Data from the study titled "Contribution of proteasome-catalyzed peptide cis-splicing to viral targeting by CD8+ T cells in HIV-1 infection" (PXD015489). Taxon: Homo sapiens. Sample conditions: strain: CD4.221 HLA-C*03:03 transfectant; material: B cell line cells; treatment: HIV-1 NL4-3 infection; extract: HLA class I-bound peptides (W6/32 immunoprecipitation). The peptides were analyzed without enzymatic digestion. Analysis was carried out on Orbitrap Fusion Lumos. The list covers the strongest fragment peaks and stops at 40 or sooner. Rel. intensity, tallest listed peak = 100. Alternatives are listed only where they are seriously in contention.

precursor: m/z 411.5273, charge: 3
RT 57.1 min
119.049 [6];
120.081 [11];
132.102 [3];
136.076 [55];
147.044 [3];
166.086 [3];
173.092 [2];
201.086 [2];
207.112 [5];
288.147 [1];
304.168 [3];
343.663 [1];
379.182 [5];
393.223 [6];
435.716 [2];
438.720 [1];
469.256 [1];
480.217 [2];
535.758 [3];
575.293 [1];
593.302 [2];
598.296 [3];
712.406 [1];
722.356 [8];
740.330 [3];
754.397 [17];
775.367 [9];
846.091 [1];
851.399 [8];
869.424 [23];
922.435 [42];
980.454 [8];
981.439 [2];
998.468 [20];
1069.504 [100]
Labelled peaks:
y1+ +F 166.086
y3+ +RF 469.256
y4+ +E 598.296
y5+ +R 754.397
y6+ +D 869.424
y7+ +E 998.468
y8+ +A 1069.504
y7-H2O+ 980.454
y7-NH3+ 981.439
a2+ 207.112
AE-CO internal 173.092
AE internal 201.086
immonium F 120.081
immonium Y 136.076
Likeliest peptide: YAEDRERFF (confidence 0.99)
Calculated monoisotopic mass: 1231.5622 Da | Mass error: -1.7 ppm | Intensity explained: 69% | Backbone bonds with an ion: 7 of 8